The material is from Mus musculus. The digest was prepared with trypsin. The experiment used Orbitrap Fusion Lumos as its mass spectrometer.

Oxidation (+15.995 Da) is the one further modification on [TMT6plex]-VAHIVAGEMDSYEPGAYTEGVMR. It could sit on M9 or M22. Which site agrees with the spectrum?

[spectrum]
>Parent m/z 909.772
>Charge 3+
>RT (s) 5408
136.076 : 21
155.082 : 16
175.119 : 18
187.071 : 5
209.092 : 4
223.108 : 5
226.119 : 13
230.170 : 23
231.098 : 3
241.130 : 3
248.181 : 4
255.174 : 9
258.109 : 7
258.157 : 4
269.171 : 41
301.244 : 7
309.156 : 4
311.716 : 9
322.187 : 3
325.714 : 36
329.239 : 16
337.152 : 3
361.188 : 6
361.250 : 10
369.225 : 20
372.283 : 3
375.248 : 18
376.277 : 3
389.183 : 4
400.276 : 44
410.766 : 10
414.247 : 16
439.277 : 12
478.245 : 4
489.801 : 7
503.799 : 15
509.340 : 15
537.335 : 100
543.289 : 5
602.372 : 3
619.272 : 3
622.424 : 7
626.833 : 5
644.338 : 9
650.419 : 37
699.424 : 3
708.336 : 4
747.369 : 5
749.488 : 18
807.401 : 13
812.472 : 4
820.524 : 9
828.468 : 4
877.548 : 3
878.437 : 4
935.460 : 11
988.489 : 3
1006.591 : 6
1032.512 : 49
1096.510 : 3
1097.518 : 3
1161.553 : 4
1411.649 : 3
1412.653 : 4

The answer is M22, corresponding to [TMT6plex]-VAHIVAGEMDSYEPGAYTEGVM[Oxidation]R. A modification at M22 accounts for y4 at 478.245, b10^2 at 626.833 and y6 at 708.336, whereas one at M9 does not.

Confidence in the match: 0.99
Ions assigned:
537.335 → b3
1032.512 → y10-CH4SO
400.276 → b2
269.171 → b3^2
650.419 → b4
325.714 → b4^2
230.170 → cleaved tag
136.076 → imm(Y)
175.119 → y1
375.248 → b5^2
749.488 → b5
414.247 → y4-CH4SO
329.239 → b1
155.082 → internal-PG
503.799 → b8^2
509.340 → a3
807.401 → b13-H2O^2
226.119 → internal-PGA
439.277 → b7^2
935.460 → y9-CH4SO
410.766 → b6^2
820.524 → b6
644.338 → y6-CH4SO
301.244 → a1
258.109 → internal-AGE
622.424 → a4
1006.591 → b8
626.833 → b10^2
187.071 → internal-GE
543.289 → y5-CH4SO
258.157 → y2-CH4SO
1161.553 → y11-CH4SO
389.183 → internal-PGAY
708.336 → y6
878.437 → y8-CH4SO
1412.653 → y13-CH4SO iso1
478.245 → y4
619.272 → internal-PGAYTE
877.548 → b7
1097.518 → y10 iso1
231.098 → internal-TE
1411.649 → y13-CH4SO
1096.510 → y10
322.187 → internal-AHI
372.283 → a2